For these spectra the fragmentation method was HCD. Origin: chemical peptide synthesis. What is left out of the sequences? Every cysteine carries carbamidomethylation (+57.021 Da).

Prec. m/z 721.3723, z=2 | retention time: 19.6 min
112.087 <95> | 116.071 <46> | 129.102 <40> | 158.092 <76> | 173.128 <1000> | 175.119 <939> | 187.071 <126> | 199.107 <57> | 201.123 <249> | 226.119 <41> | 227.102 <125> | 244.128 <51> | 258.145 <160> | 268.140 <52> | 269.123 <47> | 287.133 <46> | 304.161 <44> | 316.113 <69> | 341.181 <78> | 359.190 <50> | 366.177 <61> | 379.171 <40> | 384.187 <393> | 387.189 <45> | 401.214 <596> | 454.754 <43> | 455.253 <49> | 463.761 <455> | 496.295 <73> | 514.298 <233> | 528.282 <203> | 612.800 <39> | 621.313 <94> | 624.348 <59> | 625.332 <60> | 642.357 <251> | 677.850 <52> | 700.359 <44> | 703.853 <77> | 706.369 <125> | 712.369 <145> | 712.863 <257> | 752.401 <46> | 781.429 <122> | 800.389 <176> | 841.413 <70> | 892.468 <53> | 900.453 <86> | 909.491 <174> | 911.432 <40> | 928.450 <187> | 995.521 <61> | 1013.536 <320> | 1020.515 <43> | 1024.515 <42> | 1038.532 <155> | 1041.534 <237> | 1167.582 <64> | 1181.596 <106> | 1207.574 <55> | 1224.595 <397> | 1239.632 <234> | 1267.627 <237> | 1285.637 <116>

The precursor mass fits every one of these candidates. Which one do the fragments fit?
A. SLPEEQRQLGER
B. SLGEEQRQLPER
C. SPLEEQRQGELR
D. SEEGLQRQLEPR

SLGEEQRQLPER, option B. b and y ions matched in the spectrum: 6 for A, 16 for B, 3 for C and 10 for D.

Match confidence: very high
Peak identities: 112.087 -> imm. R-17; 158.092 -> y1-17; 173.128 -> a2; 175.119 -> y1; 187.071 -> internal-GE; 199.107 -> internal-PE-28; 201.123 -> b2; 227.102 -> internal-PE; 258.145 -> b3; 287.133 -> y2-17; 304.161 -> y2; 316.113 -> internal-GEE; 359.190 -> a4; 384.187 -> y3-17; 387.189 -> b4; 401.214 -> y3; 454.754 -> y7-18^2; 455.253 -> y7-17^2; 463.761 -> y7^2; 514.298 -> y4; 528.282 -> y8^2; 612.800 -> y10-17^2; 621.313 -> y10^2; 624.348 -> y5-18; 625.332 -> y5-17; 642.357 -> y5; 677.850 -> y11^2; 712.369 -> p-18^2; 712.863 -> p-17^2; 781.429 -> y6-17; 800.389 -> b7; 900.453 -> a8; 909.491 -> y7-17; 928.450 -> b8; 1013.536 -> a9; 1038.532 -> y8-17; 1041.534 -> b9; 1167.582 -> y9-17; 1224.595 -> y10-17; 1239.632 -> a11; 1267.627 -> b11